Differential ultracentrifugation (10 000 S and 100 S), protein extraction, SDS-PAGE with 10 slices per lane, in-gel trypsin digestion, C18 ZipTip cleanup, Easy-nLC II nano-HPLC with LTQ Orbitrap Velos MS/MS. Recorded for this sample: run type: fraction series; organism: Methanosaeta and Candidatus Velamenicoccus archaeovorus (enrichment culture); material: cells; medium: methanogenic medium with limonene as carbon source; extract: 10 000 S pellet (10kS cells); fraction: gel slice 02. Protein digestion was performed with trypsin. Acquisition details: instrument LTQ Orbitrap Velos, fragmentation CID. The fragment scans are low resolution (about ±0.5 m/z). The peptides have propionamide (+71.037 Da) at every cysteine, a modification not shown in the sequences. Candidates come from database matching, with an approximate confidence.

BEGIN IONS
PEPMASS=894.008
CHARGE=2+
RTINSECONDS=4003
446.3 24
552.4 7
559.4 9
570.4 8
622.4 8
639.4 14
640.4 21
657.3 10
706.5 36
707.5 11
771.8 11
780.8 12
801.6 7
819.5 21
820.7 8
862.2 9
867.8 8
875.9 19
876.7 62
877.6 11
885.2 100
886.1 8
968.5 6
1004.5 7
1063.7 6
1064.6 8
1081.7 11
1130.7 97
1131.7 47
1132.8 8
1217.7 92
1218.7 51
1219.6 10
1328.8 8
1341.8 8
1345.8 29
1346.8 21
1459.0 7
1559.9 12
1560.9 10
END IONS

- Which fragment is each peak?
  [(446.3, "y4"), (552.4, "b5-18"), (559.4, "y5"), (570.4, "b5"), (639.4, "b6-18"), (640.4, "b6-17"), (657.3, "b6"), (706.5, "y6"), (707.5, "y6 M+1"), (780.8, "y14^2+"), (801.6, "y7-18"), (819.5, "y7"), (820.7, "y7 M+1"), (885.2, "precursor-18^2+"), (968.5, "b9"), (1063.7, "b10-18"), (1064.6, "b10-17"), (1081.7, "b10"), (1130.7, "y10"), (1131.7, "y10 M+1"), (1217.7, "y11"), (1218.7, "y11 M+1"), (1328.8, "y12-17"), (1341.8, "b12"), (1345.8, "y12"), (1346.8, "y12 M+1"), (1459.0, "y13"), (1559.9, "y14"), (1560.9, "y14 M+1")]

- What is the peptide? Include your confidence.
  #1 QVTLQSPDVIFIGTIR (99%)